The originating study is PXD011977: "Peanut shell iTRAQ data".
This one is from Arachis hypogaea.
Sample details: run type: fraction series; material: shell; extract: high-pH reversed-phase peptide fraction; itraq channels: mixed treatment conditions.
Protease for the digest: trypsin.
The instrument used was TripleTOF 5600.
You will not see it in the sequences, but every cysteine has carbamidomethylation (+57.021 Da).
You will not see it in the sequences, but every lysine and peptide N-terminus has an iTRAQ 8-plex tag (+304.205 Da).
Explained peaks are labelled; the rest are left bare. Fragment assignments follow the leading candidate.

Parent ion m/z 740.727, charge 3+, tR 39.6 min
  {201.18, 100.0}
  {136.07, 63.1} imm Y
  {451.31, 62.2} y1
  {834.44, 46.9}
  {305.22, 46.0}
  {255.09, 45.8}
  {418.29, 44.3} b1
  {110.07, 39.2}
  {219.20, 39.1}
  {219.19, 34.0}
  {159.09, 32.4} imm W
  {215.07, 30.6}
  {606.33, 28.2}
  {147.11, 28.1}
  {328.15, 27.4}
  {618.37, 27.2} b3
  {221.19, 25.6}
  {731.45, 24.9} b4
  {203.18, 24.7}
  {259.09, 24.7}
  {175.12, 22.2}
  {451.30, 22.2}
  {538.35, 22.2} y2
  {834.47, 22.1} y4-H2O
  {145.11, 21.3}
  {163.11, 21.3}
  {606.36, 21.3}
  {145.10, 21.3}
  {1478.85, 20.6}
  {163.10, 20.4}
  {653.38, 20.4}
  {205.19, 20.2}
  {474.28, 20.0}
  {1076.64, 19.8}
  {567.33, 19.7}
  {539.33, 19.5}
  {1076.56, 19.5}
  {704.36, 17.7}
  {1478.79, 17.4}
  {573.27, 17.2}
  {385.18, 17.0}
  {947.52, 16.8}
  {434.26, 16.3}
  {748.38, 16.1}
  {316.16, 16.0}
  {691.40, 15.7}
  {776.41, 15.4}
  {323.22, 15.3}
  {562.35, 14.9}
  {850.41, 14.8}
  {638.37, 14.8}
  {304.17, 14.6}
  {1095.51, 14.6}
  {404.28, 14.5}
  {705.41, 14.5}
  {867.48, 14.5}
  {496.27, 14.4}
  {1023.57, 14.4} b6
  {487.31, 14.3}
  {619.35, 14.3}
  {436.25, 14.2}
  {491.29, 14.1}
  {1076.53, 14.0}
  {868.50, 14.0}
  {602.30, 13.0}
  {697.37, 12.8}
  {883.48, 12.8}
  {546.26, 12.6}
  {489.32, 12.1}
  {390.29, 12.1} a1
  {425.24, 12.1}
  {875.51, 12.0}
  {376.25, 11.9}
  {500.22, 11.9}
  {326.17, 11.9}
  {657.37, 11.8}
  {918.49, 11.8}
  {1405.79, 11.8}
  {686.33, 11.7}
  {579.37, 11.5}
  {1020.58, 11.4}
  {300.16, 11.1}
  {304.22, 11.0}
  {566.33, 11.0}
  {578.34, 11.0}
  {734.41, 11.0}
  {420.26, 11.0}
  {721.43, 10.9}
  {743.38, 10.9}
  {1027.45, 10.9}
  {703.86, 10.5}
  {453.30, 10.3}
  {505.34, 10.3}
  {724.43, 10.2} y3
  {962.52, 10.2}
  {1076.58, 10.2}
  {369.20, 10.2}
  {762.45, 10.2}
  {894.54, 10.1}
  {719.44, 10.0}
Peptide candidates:
- LAELYESEEQWSK 0.99
Share of listed intensity explained: 17%
Protein: COP9 signalosome complex subunit 4 (Ahy_A05g024316, A0A444Z4W5)
Residues: 102-114
Taxon: Arachis hypogaea
Measured neutral mass: 2219.159 Da
Residues the ladder does not order: A2-E3, Y5-E6, S7-Q10